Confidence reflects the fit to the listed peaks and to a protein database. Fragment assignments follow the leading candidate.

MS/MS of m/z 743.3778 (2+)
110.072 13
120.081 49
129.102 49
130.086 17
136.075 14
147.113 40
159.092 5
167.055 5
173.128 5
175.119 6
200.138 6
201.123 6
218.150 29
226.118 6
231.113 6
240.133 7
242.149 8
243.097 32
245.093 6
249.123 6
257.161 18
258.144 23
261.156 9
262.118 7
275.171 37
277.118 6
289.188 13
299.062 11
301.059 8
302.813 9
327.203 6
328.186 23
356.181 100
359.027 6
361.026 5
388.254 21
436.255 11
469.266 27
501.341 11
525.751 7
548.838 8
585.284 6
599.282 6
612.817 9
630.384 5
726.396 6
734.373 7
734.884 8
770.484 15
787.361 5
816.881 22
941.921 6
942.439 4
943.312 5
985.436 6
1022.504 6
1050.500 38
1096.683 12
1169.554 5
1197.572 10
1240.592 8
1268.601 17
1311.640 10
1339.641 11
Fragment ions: 147.113 (y_1), 218.150 (y_2), 289.188 (y_3), 436.255 (y_4), 612.817 (y_11^2+), 262.118 (b_2), 1050.500 (b_9), 525.751 (b_9^2+), 1197.572 (b_10), 599.282 (b_10^2+), 1268.601 (b_11), 1339.641 (b_12), 129.102 (y_1-H2O), 130.086 (y_1-NH3), 200.138 (y_2-H2O), 201.123 (y_2-NH3), 245.093 (b_2-NH3), 1022.504 (a_9), 1311.640 (a_12), 734.373 (prec-H2O^2+), 120.081 (imm. F)
Call: FNPRATFSEFAAK
Match confidence: high
Modifications: none
Formula: C69H100N18O19
Monoisotopic mass: 1484.7412 Da
Cleavages seen: 5 of 12
Species: Mus musculus
Neutral mass: 1484.741 Da

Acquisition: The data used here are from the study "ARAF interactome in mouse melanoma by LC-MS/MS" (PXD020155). The sample under study is from Mus musculus. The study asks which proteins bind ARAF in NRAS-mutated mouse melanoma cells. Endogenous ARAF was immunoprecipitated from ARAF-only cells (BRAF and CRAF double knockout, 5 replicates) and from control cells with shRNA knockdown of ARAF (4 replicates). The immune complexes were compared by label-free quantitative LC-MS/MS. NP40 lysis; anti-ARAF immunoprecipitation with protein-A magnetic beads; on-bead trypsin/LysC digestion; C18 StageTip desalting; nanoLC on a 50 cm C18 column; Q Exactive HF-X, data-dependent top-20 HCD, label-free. Experimental condition: strain: NRAS-mutated mouse melanoma cells; material: cultured melanoma cells; medium: HAM F-12 with 10% fetal bovine serum; extract: anti-ARAF immunoprecipitation, on-bead tryptic digest. Protein cleavage by trypsin. Acquisition details: instrument Q Exactive HF-X, fragmentation HCD.